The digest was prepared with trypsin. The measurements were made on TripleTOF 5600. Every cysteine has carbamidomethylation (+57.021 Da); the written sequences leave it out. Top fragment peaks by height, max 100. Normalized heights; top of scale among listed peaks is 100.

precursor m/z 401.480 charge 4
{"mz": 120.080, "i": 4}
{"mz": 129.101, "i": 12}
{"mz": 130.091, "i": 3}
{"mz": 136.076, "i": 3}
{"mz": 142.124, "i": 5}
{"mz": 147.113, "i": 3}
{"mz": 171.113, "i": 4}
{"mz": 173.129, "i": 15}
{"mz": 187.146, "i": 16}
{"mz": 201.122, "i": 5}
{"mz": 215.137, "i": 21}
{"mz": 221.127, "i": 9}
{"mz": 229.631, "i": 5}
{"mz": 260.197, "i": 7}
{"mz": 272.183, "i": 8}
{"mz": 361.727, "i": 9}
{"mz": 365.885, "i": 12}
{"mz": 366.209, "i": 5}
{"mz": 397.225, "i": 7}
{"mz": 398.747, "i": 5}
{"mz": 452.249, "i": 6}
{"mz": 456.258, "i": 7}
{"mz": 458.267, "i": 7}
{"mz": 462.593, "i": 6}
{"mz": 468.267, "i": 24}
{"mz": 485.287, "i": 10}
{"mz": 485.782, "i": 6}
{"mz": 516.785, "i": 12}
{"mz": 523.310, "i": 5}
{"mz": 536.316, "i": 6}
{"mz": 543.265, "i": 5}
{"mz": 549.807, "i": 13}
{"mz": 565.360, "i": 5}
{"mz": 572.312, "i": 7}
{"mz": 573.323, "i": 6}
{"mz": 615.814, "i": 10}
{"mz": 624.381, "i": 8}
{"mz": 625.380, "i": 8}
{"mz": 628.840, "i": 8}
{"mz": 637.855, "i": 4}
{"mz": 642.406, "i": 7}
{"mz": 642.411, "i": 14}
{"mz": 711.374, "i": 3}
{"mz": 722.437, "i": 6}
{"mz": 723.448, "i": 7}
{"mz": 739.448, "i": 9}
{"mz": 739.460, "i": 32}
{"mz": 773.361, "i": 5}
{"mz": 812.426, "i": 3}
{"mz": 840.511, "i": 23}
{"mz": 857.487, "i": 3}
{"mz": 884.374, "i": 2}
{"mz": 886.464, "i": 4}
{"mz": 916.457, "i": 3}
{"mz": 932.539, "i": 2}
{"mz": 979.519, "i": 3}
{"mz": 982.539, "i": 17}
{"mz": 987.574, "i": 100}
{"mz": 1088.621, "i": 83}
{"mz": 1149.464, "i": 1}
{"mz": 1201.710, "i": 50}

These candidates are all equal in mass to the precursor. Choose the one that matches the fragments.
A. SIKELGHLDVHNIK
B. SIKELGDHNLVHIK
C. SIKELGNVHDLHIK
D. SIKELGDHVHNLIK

It's D: SIKELGDHVHNLIK. Matched b and y ion counts: 9 for A, 10 for B, 9 for C and 14 for D.

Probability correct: 99%
Labelled peaks:
| m/z | ion |
|---|---|
| 129.101 | y1-H2O |
| 147.113 | y1 |
| 173.129 | a2 |
| 187.146 | y3²⁺ |
| 201.122 | b2 |
| 229.631 | b4²⁺ |
| 260.197 | y2 |
| 397.225 | parent-NH3⁴⁺ |
| 458.267 | b4 |
| 468.267 | y12³⁺ |
| 516.785 | y9²⁺ |
| 573.323 | y10²⁺ |
| 615.814 | b11²⁺ |
| 624.381 | y5 |
| 628.840 | y11-H2O²⁺ |
| 637.855 | y11²⁺ |
| 723.448 | y6 |
| 979.519 | b9 |